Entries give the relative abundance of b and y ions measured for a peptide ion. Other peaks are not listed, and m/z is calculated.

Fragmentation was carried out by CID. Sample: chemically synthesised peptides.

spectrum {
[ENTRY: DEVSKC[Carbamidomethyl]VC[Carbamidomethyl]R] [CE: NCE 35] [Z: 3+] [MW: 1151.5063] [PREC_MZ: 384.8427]
mz Int. Annotation
175.119 2 y1
245.077 21 b2
280.140 1 b5(2+)
297.628 3 y4(2+)
335.150 2 y2
344.145 4 b3
360.155 1 b6(2+)
361.675 2 y5(2+)
405.191 33 y6(2+)
409.689 1 b7(2+)
431.177 1 b4
434.218 1 y3
454.726 100 y7(2+)
489.705 1 b8(2+)
519.247 1 y8(2+)
559.272 1 b5
594.249 1 y4
719.303 1 b6
722.344 1 y5
809.376 1 y6
}

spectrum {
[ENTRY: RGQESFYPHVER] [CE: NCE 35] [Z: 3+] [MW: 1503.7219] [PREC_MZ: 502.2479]
mz Int. Annotation
175.119 5 y1
214.130 1 b2
236.119 2 b4(2+)
270.648 24 y4(2+)
279.635 1 b5(2+)
304.162 5 y2
319.174 45 y5(2+)
342.188 2 b3
353.169 1 b6(2+)
400.706 7 y6(2+)
403.230 23 y3
434.701 1 b7(2+)
471.231 10 b4
474.240 8 y7(2+)
483.227 3 b8(2+)
517.756 4 y8(2+)
540.289 32 y4
551.757 10 b9(2+)
558.263 14 b5
582.278 1 y9(2+)
601.291 2 b10(2+)
637.342 100 y5
646.307 1 y10(2+)
665.812 8 b11(2+)
674.818 5 y11(2+)
705.331 71 b6
800.405 8 y6
868.395 39 b7
947.473 2 y7
965.448 1 b8
1034.505 1 y8
1163.548 1 y9
1348.628 1 y11
}

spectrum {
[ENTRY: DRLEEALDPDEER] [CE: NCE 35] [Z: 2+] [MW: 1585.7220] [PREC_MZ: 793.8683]
mz Int. Annotation
272.135 1 b2
304.162 6 y2
357.674 1 b6(2+)
385.219 1 b3
414.217 1 b7(2+)
433.204 11 y3
437.201 1 y7(2+)
514.262 2 b4
537.241 1 y9(2+)
548.231 1 y4
601.762 1 y10(2+)
643.305 4 b5
645.284 95 y5
658.304 1 y11(2+)
706.812 1 b12(2+)
714.342 1 b6
736.355 30 y12(2+)
760.311 2 y6
827.426 9 b7
873.395 1 y7
942.453 100 b8
944.432 7 y8
1039.505 1 b9
1073.475 3 y9
1154.532 9 b10
1202.517 1 y10
1283.575 5 b11
1315.601 1 y11
1412.618 2 b12
}

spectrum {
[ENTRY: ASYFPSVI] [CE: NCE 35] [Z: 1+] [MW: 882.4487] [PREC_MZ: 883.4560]
mz Int. Annotation
318.202 1 y3
322.140 1 b3
415.255 73 y4
469.208 6 b4
562.324 21 y5
566.261 4 b5
653.293 4 b6
725.387 7 y6
752.361 100 b7
812.419 1 y7
}

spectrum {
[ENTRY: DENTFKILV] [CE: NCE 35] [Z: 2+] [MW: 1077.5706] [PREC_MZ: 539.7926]
mz Int. Annotation
231.170 20 y2
245.077 10 b2
310.213 1 y5(2+)
344.254 7 y3
359.120 4 b3
360.736 1 y6(2+)
368.169 2 b6(2+)
417.758 3 y7(2+)
424.711 7 b7(2+)
460.167 17 b4
472.349 33 y4
481.253 100 b8(2+)
607.236 15 b5
619.418 16 y5
720.465 9 y6
735.331 8 b6
834.508 27 y7
848.415 61 b7
961.499 66 b8
963.551 1 y8
}

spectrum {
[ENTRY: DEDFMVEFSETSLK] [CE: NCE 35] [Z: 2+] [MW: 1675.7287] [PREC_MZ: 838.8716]
mz Int. Annotation
245.077 2 b2
260.197 1 y2
347.229 7 y3
360.104 14 b3
448.277 9 y4
507.172 12 b4
520.269 1 y9(2+)
577.319 19 y5
585.789 1 y10(2+)
638.213 24 b5
659.323 2 y11(2+)
664.351 37 y6
716.837 3 y12(2+)
737.281 51 b6
781.358 1 y13(2+)
811.420 44 y7
866.324 18 b7
940.462 100 y8
1013.392 26 b8
1039.531 61 y9
1100.424 14 b9
1170.571 38 y10
1229.467 5 b10
1317.640 8 y11
1330.514 10 b11
1417.546 4 b12
1432.667 7 y12
1530.630 4 b13
1561.709 1 y13
}

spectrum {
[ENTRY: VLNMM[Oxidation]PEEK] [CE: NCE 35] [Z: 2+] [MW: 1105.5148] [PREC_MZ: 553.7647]
mz Int. Annotation
213.160 20 b2
251.629 1 y4(2+)
276.155 9 y2
325.147 1 y5(2+)
327.203 11 b3
390.667 2 y6(2+)
405.198 1 y3
447.688 27 y7(2+)
458.243 5 b4
502.251 42 y4
504.230 14 y8(2+)
605.279 23 b5
649.286 24 y5
702.331 1 b6
780.327 21 y6
831.374 7 b7
894.370 100 y7
960.417 4 b8
1007.454 3 y8
}

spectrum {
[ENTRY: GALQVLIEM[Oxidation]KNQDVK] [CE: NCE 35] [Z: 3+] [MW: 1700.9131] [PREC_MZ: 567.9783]
mz Int. Annotation
181.108 1 y3(2+)
242.150 14 b3
245.137 1 y4(2+)
246.181 4 y2
302.158 1 y5(2+)
361.208 1 y3
366.206 1 y6(2+)
370.208 4 b4
439.724 5 y7(2+)
469.277 8 b5
489.267 2 y4
504.245 24 y8(2+)
550.313 8 b10(2+)
560.787 22 y9(2+)
582.361 6 b6
603.310 2 y5
617.329 48 y10(2+)
666.863 58 y11(2+)
671.363 3 b12(2+)
695.445 8 b7
728.877 10 b13(2+)
730.893 100 y12(2+)
731.405 100 y6
778.411 10 b14(2+)
787.435 42 y13(2+)
824.488 1 b8
878.440 1 y7
971.523 1 b9
1007.483 1 y8
}

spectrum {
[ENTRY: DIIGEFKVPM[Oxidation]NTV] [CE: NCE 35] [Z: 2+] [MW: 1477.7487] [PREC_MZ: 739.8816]
mz Int. Annotation
219.134 1 y2
229.118 2 b2
333.177 1 y3
342.202 3 b3
399.224 2 b4
402.219 1 b7(2+)
476.252 1 y8(2+)
480.212 1 y4
500.279 2 b9(2+)
528.266 7 b5
569.284 1 y10(2+)
573.797 1 b10(2+)
577.265 89 y5
625.826 22 y11(2+)
630.818 3 b11(2+)
675.335 10 b6
676.333 14 y6
681.342 47 b12(2+)
682.368 4 y12(2+)
803.430 11 b7
804.428 15 y7
902.498 100 b8
951.497 19 y8
999.551 1 b9
1080.539 3 y9
1137.561 13 y10
1146.586 3 b10
1250.645 1 y11
1260.629 2 b11
1361.677 1 b12
1363.729 1 y12
}

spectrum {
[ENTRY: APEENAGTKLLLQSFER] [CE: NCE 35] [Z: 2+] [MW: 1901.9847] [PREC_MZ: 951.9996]
mz Int. Annotation
298.140 2 b3
304.162 2 y2
427.182 8 b4
449.717 1 b9(2+)
451.230 8 y3
503.290 1 y8(2+)
506.259 2 b10(2+)
538.262 46 y4
541.225 14 b5
567.338 7 y9(2+)
612.262 13 b6
617.861 3 y10(2+)
619.343 1 b12(2+)
646.372 4 y11(2+)
666.321 58 y5
669.284 5 b7
681.891 10 y12(2+)
683.372 1 b13(2+)
738.912 47 y13(2+)
770.332 6 b8
779.405 89 y6
800.422 1 b15(2+)
803.433 84 y14(2+)
864.944 4 b16(2+)
867.955 53 y15(2+)
892.489 97 y7
898.427 30 b9
916.481 66 y16(2+)
1005.573 100 y8
1011.511 26 b10
1124.595 37 b11
1133.668 52 y9
1234.715 27 y10
1237.679 33 b12
1291.737 91 y11
1362.774 44 y12
1365.737 28 b13
1452.769 5 b14
1476.817 28 y13
1599.838 3 b15
1605.859 9 y14
1728.880 13 b16
1734.902 7 y15
1831.955 1 y16
}

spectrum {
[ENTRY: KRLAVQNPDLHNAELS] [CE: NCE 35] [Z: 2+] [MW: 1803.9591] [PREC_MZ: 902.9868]
mz Int. Annotation
285.203 1 b2
348.177 1 y3
398.287 1 b3
419.214 1 y4
454.277 1 b8(2+)
469.325 1 b4
498.243 1 y9(2+)
511.791 1 b9(2+)
533.257 1 y5
555.265 1 y10(2+)
568.333 3 b10(2+)
568.393 3 b5
619.294 1 y11(2+)
636.862 3 b11(2+)
670.315 7 y6
693.884 16 b12(2+)
696.452 7 b6
704.347 1 y13(2+)
729.402 22 b13(2+)
783.400 17 y7
793.924 58 b14(2+)
810.494 17 b7
838.939 9 y15(2+)
850.466 100 b15(2+)
907.547 1 b8
995.479 8 y9
1022.574 37 b9
1109.522 4 y10
1135.658 11 b10
1237.581 1 y11
1272.717 8 b11
1336.649 1 y12
1386.760 1 b12
1407.686 1 y13
1457.797 1 b13
1520.770 2 y14
1586.840 1 b14
1676.871 1 y15
}

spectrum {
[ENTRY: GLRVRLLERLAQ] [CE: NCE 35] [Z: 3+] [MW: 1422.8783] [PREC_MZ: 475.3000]
mz Int. Annotation
147.076 26 y1
164.111 1 b3(2+)
171.113 11 b2
218.114 8 y2
244.153 2 y4(2+)
291.695 78 b5(2+)
308.674 1 y5(2+)
327.214 20 b3
331.198 2 y3
348.237 15 b6(2+)
365.216 100 y6(2+)
404.779 18 b7(2+)
426.282 7 b4
469.301 10 b8(2+)
487.299 28 y4
499.809 16 y8(2+)
547.351 21 b9(2+)
549.343 62 y9(2+)
582.383 23 b5
616.341 99 y5
627.394 11 y10(2+)
639.412 84 b11(2+)
695.468 25 b6
729.425 30 y6
808.552 1 b7
842.509 26 y7
937.594 1 b8
}

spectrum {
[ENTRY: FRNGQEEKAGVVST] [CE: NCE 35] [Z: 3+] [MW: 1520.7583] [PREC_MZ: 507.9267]
mz Int. Annotation
207.098 9 y2
238.124 1 b4(2+)
302.154 1 b5(2+)
304.177 1 b2
306.166 2 y3
331.198 1 y7(2+)
366.675 1 b6(2+)
395.719 1 y8(2+)
405.234 1 y4
418.220 1 b3
431.196 1 b7(2+)
460.240 1 y9(2+)
462.256 4 y5
475.241 1 b4
495.244 7 b8(2+)
524.269 1 y10(2+)
530.762 1 b9(2+)
533.293 1 y6
552.780 1 y11(2+)
559.273 2 b10(2+)
603.300 1 b5
608.807 15 b11(2+)
609.802 10 y12(2+)
658.341 66 b12(2+)
661.388 1 y7
687.852 1 y13(2+)
701.857 100 b13(2+)
732.342 1 b6
790.430 1 y8
861.385 1 b7
919.473 1 y9
989.480 1 b8
1060.517 1 b9
}

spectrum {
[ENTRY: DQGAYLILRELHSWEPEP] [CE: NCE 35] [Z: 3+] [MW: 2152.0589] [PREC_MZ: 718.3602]
mz Int. Annotation
244.093 1 b2
245.113 1 y2
301.114 1 b3
342.166 2 y3
372.151 1 b4
441.193 1 y7(2+)
471.209 1 y4
515.788 1 b9(2+)
535.215 1 b5
562.256 1 y9(2+)
580.309 1 b10(2+)
640.307 1 y10(2+)
648.299 1 b6
657.288 1 y5
705.380 1 b12(2+)
744.320 1 y6
748.896 1 b13(2+)
753.391 1 y12(2+)
761.383 1 b7
809.933 1 y13(2+)
841.936 3 b14(2+)
874.467 1 b8
881.379 1 y7
891.465 1 y14(2+)
906.457 22 b15(2+)
926.983 1 y15(2+)
954.984 2 b16(2+)
955.494 8 y16(2+)
994.463 1 y8
1019.505 100 b17(2+)
1019.523 100 y17(2+)
1030.568 1 b9
1123.505 1 y9
1159.611 1 b10
1272.695 1 b11
1392.691 1 y11
1409.754 1 b12
1496.786 1 b13
1505.775 1 y12
1682.865 1 b14
}